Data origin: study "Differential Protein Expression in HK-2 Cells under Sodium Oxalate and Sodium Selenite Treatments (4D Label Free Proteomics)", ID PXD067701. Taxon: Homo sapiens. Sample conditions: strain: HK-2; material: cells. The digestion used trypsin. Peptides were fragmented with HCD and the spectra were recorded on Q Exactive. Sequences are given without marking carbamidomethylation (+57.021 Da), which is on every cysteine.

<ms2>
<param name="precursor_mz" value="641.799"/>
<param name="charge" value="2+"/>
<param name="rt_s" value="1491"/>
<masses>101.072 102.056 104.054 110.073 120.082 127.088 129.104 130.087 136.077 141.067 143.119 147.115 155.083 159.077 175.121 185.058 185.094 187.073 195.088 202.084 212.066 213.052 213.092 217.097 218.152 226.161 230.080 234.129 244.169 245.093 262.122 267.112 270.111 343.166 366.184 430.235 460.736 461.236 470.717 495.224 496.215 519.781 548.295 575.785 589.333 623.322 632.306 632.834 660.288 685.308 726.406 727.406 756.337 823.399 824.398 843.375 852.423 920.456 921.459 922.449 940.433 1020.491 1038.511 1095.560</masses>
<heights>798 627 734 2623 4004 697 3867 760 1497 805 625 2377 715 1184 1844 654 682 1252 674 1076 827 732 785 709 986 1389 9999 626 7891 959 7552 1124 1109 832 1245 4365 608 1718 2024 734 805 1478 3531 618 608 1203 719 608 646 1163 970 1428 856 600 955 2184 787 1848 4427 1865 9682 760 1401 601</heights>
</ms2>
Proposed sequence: DNLPSASMYER [confident]
Mods: none
Formula: C53H83N15O20S
Calculated mass: 1281.5660 Da
Intensity explained: 29%
Bonds covered: 5 of 10
Protein: Peptidylprolyl isomerase domain and WD repeat-containing protein 1 (PPWD1, Q96BP3)
Taxon: Homo sapiens
Termini: one end was not made by the enzyme
Fragment assignments: b2 at 230.080 | y8 at 940.433 | y7 at 843.375 | y8++ at 470.717 | y1 at 175.121 | immonium Y at 136.077 | a2 at 202.084 | y6 at 756.337 | b3 at 343.166 | b2-H2O at 212.066 | immonium M at 104.054 | b2-NH3 at 213.052 | immonium E at 102.056